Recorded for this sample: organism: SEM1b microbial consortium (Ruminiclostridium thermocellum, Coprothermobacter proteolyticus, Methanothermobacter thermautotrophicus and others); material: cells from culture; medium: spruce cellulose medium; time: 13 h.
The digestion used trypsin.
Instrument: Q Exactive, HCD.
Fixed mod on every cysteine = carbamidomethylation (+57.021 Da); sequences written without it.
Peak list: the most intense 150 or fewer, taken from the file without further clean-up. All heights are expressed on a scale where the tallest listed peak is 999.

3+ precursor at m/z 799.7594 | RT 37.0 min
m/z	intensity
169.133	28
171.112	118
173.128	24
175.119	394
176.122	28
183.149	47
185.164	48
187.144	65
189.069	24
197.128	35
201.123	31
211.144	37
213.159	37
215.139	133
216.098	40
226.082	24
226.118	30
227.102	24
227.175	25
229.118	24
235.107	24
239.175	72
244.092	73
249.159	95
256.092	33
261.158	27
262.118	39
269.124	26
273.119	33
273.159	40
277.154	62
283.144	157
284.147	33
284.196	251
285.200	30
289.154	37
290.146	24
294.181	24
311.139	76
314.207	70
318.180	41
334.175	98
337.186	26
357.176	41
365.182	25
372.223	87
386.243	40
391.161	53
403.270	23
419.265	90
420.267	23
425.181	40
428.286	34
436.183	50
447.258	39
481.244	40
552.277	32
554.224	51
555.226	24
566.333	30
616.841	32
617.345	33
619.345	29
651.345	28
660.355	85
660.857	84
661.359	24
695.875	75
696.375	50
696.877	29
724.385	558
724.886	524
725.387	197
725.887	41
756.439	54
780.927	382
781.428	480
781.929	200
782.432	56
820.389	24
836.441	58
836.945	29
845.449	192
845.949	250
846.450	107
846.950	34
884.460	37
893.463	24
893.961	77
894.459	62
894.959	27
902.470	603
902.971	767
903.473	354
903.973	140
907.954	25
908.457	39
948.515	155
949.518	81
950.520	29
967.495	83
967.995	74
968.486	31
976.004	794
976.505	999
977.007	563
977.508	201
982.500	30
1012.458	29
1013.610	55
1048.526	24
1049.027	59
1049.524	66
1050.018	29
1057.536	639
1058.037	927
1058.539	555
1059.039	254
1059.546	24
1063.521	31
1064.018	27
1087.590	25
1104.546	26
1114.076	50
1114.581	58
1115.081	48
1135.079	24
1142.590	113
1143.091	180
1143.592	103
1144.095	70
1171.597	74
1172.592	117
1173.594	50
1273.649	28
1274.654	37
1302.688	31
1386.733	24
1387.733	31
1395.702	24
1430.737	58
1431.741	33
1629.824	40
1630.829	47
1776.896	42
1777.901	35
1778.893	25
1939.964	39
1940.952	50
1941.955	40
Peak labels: 976.505 y17²⁺ 13C, 1058.037 y18²⁺ 13C, 976.004 y17²⁺, 902.971 y16²⁺ 13C, 1057.536 y18²⁺, 902.470 y16²⁺, 977.007 y17²⁺ 13C2, 724.385 y13²⁺, 1058.539 y18²⁺ 13C2, 724.886 y13²⁺ 13C, 781.428 y14²⁺ 13C, 175.119 y1, 780.927 y14²⁺, 903.473 y16²⁺ 13C2, 1059.039 y18²⁺ 13C3, 284.196 b3, 845.949 y15²⁺ 13C, 977.508 y17²⁺ 13C3, 781.929 y14²⁺ 13C2, 725.387 y13²⁺ 13C2, 845.449 y15²⁺, 1143.091 y20²⁺ 13C, 283.144 internal YF-CO, 948.515 y8, 903.973 y16²⁺ 13C3, 171.112 b2, 1142.590 y20²⁺, 846.450 y15²⁺ 13C2, 1143.592 y20²⁺ 13C2, 334.175 internal GIY, 249.159 internal IY-CO, 419.265 a4, 660.355 y11²⁺, 660.857 y11²⁺ 13C, 967.495 y17-NH3²⁺, 949.518 y8 13C, 893.961 y16-NH3²⁺, 311.139 internal YF, 695.875 y12²⁺, 967.995 y17-NH3²⁺ 13C, 244.092 internal NE, 1144.095 y20²⁺ 13C3, 1049.524 y18-NH3²⁺ 13C, 894.459 y16-NH3²⁺ 13C, 277.154 internal IY, 1049.027 y18-NH3²⁺, 1430.737 y13-NH3, 836.441 y15-H2O²⁺, 1114.581 y19²⁺ 13C, 782.432 y14²⁺ 13C3, 391.161 internal FNE, 554.224 internal YFNE, 436.183 y3-NH3, 1114.076 y19²⁺, 696.375 y12²⁺ 13C, 185.164 internal LV-CO, 1115.081 y19²⁺ 13C2, 357.176 internal NEI, 725.887 y13²⁺ 13C3, 216.098 internal SQ, 425.181 internal YFN, 481.244 internal GIYF, 262.118 internal FN, 447.258 b4, 213.159 internal LV, 846.950 y15²⁺ 13C3, 617.345 y10²⁺ 13C, 284.147 internal YF-CO 13C, 1431.741 y13-NH3 13C, 273.119 y2-NH3, 616.841 y10²⁺, 552.277 y4, 1302.688 y11-NH3, 201.123 internal SL, 285.200 b3 13C, 836.945 y15-H2O²⁺ 13C, 696.877 y12²⁺ 13C2, 1050.018 y18-NH3²⁺ 13C2, 950.520 y8 13C2, 651.345 y5, 176.122 y1 13C, 894.959 y16-NH3²⁺ 13C2, 1087.590 y9-NH3, 661.359 y11²⁺ 13C2, 893.463 y16-H2O²⁺, 820.389 b7-NH3, 226.082 internal NE-H2O, 290.146 y2, 555.226 internal YFNE 13C, 173.128 internal SL-CO, 1048.526 y18-H2O²⁺, 420.267 a4 13C
Best hit: LGIYFNEIGASQRPSLVVYDR
Est. probability: 99%
PTMs: none
Matched intensity: 86%
Bond coverage: 16 of 20
Source protein: PfkB domain protein (TEPIRE1_1976, F4LXN6)
Species: Tepidanaerobacter acetatoxydans
Observed mass: 2396.256 Da
Order not shown by the fragments: Q12-R13, P14-L16, V18-Y19